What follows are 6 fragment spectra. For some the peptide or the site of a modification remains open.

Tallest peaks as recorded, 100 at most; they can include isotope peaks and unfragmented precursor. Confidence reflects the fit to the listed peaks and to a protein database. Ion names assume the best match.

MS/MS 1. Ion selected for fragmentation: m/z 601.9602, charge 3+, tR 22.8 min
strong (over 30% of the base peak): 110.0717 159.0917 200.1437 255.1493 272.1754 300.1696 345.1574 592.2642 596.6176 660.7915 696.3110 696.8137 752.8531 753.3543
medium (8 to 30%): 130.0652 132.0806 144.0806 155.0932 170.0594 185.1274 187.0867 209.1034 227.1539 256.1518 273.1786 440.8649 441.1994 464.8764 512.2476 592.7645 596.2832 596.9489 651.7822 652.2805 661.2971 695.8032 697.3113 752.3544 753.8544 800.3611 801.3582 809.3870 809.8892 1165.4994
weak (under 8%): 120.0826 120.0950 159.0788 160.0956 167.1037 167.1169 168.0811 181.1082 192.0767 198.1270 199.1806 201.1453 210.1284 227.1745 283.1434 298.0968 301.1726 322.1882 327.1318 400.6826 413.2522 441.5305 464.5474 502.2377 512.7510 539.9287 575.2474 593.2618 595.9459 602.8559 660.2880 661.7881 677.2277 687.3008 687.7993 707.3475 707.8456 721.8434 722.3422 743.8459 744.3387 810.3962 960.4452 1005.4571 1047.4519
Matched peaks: 185.1274 is y1 | 345.1574 is y2 | 575.2474 is y4 | 800.3611 is y6 | 400.6826 is y6^2+ | 512.2476 is y8^2+ | 592.2642 is y9^2+ | 660.7915 is y10^2+ | 696.3110 is y11^2+ | 752.8531 is y12^2+ | 502.2377 is y12^3+ | 809.3870 is y13^2+ | 539.9287 is y13^3+ | 300.1696 is b2 | 413.2522 is b3 | 167.1169 is y1-H2O | 1165.4994 is y9-H2O | 651.7822 is y10-H2O^2+ | 687.3008 is y11-H2O^2+ | 743.8459 is y12-H2O^2+ | 744.3387 is y12-NH3^2+ | 721.8434 is b12-NH3^2+ | 272.1754 is a2 | 596.2832 is parent-NH3^3+ | 181.1082 is AH-CO internal | 199.1806 is LL-CO internal | 209.1034 is AH internal | 227.1745 is LL internal | 298.0968 is HC(+57.02) internal | 322.1882 is LAH internal | 110.0717 is imm(H) | 159.0917 is imm(W) | 160.0956 is imm(W) iso1 | 273.1786 is a2 iso1 | 301.1726 is b2 iso1 | 512.7510 is y8^2+ iso1 | 592.7645 is y9^2+ iso1 | 593.2618 is y9^2+ iso2 | 596.6176 is parent-NH3^3+ iso1 | 596.9489 is parent-NH3^3+ iso2 | 652.2805 is y10-H2O^2+ iso1 | 661.2971 is y10^2+ iso1 | 687.7993 is y11-H2O^2+ iso1 | 696.8137 is y11^2+ iso1 | 697.3113 is y11^2+ iso2 | 722.3422 is b12-NH3^2+ iso1 | 753.3543 is y12^2+ iso1 | 753.8544 is y12^2+ iso2 | 801.3582 is y6 iso1 | 809.8892 is y13^2+ iso1 | 810.3962 is y13^2+ iso2
Peptide call: WLLAHC(+57.02)GR(+10.01)PQTEC(+57.02)R(+10.01)
Conf.: 99%
Theoretical neutral mass: 1802.8572 Da
Backbone bonds with an ion: 10 of 13
Species: Homo sapiens
Measured neutral mass: 1802.859 Da

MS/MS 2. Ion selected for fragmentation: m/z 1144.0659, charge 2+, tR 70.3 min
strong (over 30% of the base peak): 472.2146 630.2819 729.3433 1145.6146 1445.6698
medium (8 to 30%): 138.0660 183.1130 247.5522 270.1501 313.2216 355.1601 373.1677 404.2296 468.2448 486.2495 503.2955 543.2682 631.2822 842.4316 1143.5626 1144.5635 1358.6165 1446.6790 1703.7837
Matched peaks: 270.1501 is y2 | 472.2146 is y4 | 630.2819 is y6 | 729.3433 is y7 | 1358.6165 is y13 | 486.2495 is b5 | 842.4316 is b8 | 1445.6698 is b14 | 468.2448 is b5-H2O | 373.1677 is GISD internal | 631.2822 is y6 iso1 | 1446.6790 is b14 iso1
Peptide call: LGISDVAWSSDSNLLVSASDDK(+8.01)
Conf.: 90%
Theoretical neutral mass: 2286.1107 Da
Backbone bonds with an ion: 8 of 21
Species: Homo sapiens
Measured neutral mass: 2286.117 Da

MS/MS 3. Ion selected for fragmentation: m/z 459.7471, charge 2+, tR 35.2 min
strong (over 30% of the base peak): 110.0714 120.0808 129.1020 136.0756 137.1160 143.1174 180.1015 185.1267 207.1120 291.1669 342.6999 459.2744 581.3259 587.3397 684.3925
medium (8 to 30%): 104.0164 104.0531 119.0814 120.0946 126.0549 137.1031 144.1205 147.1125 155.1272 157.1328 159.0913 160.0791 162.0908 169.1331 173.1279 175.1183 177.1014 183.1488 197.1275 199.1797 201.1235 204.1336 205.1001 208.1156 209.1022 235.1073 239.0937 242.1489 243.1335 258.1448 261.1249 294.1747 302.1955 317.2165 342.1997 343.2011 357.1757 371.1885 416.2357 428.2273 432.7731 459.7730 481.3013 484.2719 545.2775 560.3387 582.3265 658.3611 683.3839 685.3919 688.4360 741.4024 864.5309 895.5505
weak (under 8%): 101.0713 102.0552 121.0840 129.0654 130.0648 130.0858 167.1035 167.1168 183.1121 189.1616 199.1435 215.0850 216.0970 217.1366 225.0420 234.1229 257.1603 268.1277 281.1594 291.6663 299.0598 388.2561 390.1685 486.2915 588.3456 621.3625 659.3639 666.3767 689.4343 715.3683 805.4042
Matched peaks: 155.1272 is y1 | 302.1955 is y2 | 416.2357 is y3 | 545.2775 is y4 | 658.3611 is y5 | 261.1249 is b2 | 137.1160 is y1-H2O | 741.4024 is y6-CH4SO | 197.1275 is b2-CH4SO | 102.0552 is imm(E) | 104.0531 is imm(M) | 120.0808 is imm(F) | 121.0840 is imm(F) iso1 | 659.3639 is y5 iso1
Peptide call: LM(+15.99)LENFK(+8.01)
Conf.: 85%
Theoretical neutral mass: 917.4772 Da
Backbone bonds with an ion: 5 of 6
Species: Homo sapiens
Measured neutral mass: 917.480 Da

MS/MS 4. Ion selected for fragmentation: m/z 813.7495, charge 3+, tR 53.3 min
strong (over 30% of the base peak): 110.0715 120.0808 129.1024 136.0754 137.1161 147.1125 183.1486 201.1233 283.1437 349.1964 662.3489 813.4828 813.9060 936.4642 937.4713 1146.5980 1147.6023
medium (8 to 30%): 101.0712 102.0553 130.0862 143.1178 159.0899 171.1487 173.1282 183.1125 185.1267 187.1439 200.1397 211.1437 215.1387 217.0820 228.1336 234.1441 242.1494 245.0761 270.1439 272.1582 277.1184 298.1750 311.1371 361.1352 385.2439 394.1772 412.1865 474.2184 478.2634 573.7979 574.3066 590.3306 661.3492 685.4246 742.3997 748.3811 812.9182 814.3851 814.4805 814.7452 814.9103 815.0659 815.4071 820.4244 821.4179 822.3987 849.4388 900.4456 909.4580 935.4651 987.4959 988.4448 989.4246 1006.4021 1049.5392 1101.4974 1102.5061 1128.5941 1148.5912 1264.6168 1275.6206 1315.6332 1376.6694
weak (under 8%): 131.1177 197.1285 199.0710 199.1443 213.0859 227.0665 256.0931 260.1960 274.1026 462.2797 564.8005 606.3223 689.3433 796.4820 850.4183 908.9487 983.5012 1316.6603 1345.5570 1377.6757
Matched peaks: 185.1267 is y1 | 272.1582 is y2 | 385.2439 is y3 | 661.3492 is y5 | 748.3811 is y6 | 849.4388 is y7 | 936.4642 is y8 | 1049.5392 is y9 | 1146.5980 is y10 | 573.7979 is y10^2+ | 1275.6206 is y11 | 1376.6694 is y12 | 983.5012 is y17^2+ | 201.1233 is b2 | 474.2184 is b5 | 822.3987 is b8 | 1128.5941 is y10-H2O | 564.8005 is y10-H2O^2+ | 183.1125 is b2-H2O | 270.1439 is b3-H2O | 173.1282 is a2 | 256.0931 is SAD-H2O internal | 274.1026 is SAD internal | 298.1750 is PLS internal | 349.1964 is PDK(+8.01) internal | 361.1352 is SSAD internal | 462.2797 is PDK(+8.01)L internal | 101.0712 is imm(Q) | 102.0553 is imm(E) | 120.0808 is imm(F) | 937.4713 is y8 iso1 | 1147.6023 is y10 iso1 | 1377.6757 is y12 iso1
Peptide call: ISSADPDK(+8.01)LQTEPLSTSFEISR(+10.01)
Conf.: 99%
Theoretical neutral mass: 2438.2296 Da
Backbone bonds with an ion: 14 of 21
Species: Homo sapiens
Measured neutral mass: 2438.227 Da

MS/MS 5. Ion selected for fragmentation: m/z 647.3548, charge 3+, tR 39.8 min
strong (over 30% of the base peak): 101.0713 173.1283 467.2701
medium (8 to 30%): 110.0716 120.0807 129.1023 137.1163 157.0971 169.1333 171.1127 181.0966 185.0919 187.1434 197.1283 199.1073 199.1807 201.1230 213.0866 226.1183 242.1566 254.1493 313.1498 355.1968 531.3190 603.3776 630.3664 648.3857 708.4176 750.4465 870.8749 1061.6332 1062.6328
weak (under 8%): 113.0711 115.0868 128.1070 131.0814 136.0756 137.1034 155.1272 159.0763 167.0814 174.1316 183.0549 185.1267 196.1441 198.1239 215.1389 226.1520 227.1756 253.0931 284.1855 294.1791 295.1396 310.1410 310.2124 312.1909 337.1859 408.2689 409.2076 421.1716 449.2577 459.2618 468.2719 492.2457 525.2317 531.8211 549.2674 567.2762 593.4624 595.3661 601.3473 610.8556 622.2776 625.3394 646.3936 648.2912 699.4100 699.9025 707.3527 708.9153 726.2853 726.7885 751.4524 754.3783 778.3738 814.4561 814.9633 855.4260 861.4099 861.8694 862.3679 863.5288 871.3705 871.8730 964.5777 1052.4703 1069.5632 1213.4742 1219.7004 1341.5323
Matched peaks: 155.1272 is y1 | 242.1566 is y2 | 467.2701 is y4 | 603.3776 is y5 | 750.4465 is y6 | 863.5288 is y7 | 964.5777 is y8 | 1061.6332 is y9 | 531.3190 is y9^2+ | 1219.7004 is y11 | 708.4176 is y13^2+ | 814.4561 is y15^2+ | 185.0919 is b2 | 313.1498 is b3 | 525.2317 is b5 | 622.2776 is b6 | 778.3738 is b8 | 137.1163 is y1-H2O | 113.0711 is y2-NH3^2+ | 449.2577 is y4-H2O | 601.3473 is y11-H2O^2+ | 699.4100 is y13-H2O^2+ | 699.9025 is y13-NH3^2+ | 167.0814 is b2-H2O | 295.1396 is b3-H2O | 861.4099 is b9-H2O | 157.0971 is a2 | 254.1493 is PVG internal | 294.1791 is PTI-H2O internal | 310.1410 is PDP internal | 312.1909 is PTI internal | 355.1968 is PVGT internal | 409.2076 is PDPV internal | 459.2618 is PTIF internal | 567.2762 is PDPVGT internal | 595.3661 is PTIFK(+8.01) internal | 101.0713 is imm(Q) | 120.0807 is imm(F) | 468.2719 is y4 iso1 | 531.8211 is y9^2+ iso1 | 708.9153 is y13^2+ iso1 | 751.4524 is y6 iso1 | 814.9633 is y15^2+ iso1 | 1062.6328 is y9 iso1
Peptide call: SPQPDPVGTPTIFK(+8.01)PQSK(+8.01)
Conf.: 99%
Theoretical neutral mass: 1939.0386 Da
Backbone bonds with an ion: 14 of 17
Species: Homo sapiens
Measured neutral mass: 1939.043 Da

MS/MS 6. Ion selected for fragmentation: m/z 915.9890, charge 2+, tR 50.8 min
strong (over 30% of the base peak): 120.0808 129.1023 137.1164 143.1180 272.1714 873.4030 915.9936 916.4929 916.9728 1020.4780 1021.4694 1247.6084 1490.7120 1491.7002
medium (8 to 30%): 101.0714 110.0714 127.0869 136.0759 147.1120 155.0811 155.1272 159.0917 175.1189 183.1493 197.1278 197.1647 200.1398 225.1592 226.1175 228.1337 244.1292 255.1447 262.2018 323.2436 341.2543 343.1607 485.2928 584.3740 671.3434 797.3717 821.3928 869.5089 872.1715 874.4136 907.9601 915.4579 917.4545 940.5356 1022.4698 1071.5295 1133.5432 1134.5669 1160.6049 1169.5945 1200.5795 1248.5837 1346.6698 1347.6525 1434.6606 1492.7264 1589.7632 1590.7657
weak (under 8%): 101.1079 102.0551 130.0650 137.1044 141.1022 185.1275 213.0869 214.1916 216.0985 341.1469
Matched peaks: 175.1189 is y1 | 272.1714 is y2 | 485.2928 is y4 | 671.3434 is y5 | 873.4030 is y7 | 1020.4780 is y8 | 1133.5432 is y9 | 1247.6084 is y10 | 1490.7120 is y13 | 1589.7632 is y14 | 341.2543 is b3 | 584.3740 is b6 | 1160.6049 is b11 | 1346.6698 is b12 | 255.1447 is y2-NH3 | 225.1592 is b2-NH3 | 323.2436 is b3-H2O | 101.1079 is a1 | 214.1916 is a2 | 197.1278 is VP internal | 200.1398 is NL-CO internal | 226.1175 is VGS-H2O internal | 228.1337 is NL internal | 244.1292 is VGS internal | 120.0808 is imm(F) | 874.4136 is y7 iso1 | 1590.7657 is y14 iso1
Peptide call: KLVGSVNLFSDE(+57.02)NVPR
Conf.: 70%
Measured neutral mass: 1829.963 Da

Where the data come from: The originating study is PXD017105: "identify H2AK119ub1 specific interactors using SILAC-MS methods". Sample: Homo sapiens. Conditions of this sample: strain: HEK293T; material: nuclear extract pull-down; extract: mononucleosome pull-down, in-gel digest; bait: H2AK119ub1 mononucleosome and unmodified H2A mononucleosome mixed. Proteolysis: trypsin. Peptides were fragmented with HCD and the spectra were recorded on Q Exactive.